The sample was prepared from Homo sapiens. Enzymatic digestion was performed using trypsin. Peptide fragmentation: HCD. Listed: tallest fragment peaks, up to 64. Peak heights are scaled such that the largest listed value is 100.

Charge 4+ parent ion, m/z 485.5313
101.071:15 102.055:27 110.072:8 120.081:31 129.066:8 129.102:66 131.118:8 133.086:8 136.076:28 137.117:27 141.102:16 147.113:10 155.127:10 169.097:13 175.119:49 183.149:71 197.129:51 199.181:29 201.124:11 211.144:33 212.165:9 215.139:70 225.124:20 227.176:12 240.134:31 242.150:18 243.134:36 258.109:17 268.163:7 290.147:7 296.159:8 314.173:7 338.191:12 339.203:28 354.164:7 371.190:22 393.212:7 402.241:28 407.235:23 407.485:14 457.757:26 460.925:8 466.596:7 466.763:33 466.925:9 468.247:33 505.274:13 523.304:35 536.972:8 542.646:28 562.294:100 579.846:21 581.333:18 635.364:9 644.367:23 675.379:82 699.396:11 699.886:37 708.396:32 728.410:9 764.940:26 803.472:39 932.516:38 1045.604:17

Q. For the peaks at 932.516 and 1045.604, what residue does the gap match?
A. The match is leucine or isoleucine (L/I): gap 113.088, residue mass 113.084.

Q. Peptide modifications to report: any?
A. No, there is none to report.

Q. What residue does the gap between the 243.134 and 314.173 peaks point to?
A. The gap comes to 71.039. The residue that fits is alanine (A), residue mass 71.037.

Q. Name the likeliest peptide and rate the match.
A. ELAPLQELIEKLGSKDR
How sure: 99%

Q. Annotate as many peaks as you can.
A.
- 101.071: Q immonium
- 102.055: a(1)
- 169.097: y(4)(3+)
- 175.119: y(1)
- 183.149: PL-CO internal
- 199.181: LI-CO internal
- 211.144: PL internal
- 215.139: a(2)
- 225.124: b(2)-H2O
- 227.176: LI internal
- 242.150: LQ internal
- 243.134: b(2)
- 258.109: QE internal
- 290.147: y(2)
- 296.159: b(3)-H2O
- 314.173: b(3)
- 338.191: y(6)(2+)
- 339.203: PLQ internal
- 371.190: LQE internal
- 393.212: b(4)-H2O
- 402.241: y(7)(2+)
- 407.235: y(14)(4+)
- 407.485: y(14)(4+)+i
- 457.757: y(8)-H2O(2+)
- 466.763: y(8)(2+)
- 468.247: PLQE internal
- 505.274: y(4)
- 523.304: y(9)(2+)
- 542.646: y(14)(3+)
- 562.294: y(5)
- 579.846: y(10)(2+)
- 581.333: PLQEL internal
- 635.364: y(11)-H2O(2+)
- 644.367: y(11)(2+)
- 675.379: y(6)
- 699.396: y(12)-H2O(2+)
- 699.886: y(12)-NH3(2+)
- 708.396: y(12)(2+)
- 764.940: y(13)(2+)
- 803.472: y(7)
- 932.516: y(8)
- 1045.604: y(9)